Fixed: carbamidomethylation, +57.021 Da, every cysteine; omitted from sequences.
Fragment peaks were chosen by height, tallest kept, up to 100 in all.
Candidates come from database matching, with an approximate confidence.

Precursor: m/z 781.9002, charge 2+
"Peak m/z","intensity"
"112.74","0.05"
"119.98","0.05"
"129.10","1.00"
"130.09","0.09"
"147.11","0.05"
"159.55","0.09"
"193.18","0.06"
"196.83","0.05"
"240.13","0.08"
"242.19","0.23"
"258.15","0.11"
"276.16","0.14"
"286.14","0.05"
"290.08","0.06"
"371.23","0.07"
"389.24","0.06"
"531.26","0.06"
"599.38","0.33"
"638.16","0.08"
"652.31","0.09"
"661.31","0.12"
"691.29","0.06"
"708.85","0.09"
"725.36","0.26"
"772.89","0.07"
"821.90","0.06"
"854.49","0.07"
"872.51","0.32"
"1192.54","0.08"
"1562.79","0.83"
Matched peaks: -
Candidate sequences: unassigned

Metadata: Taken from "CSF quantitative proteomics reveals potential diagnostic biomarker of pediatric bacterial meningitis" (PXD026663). The sample originates from Homo sapiens. The sample: material: cerebrospinal fluid. Proteins were digested with trypsin. The measurements were made on Q Exactive. Peaks come from MaxQuant's processed lists, in which most multiply charged fragments are given as 1+.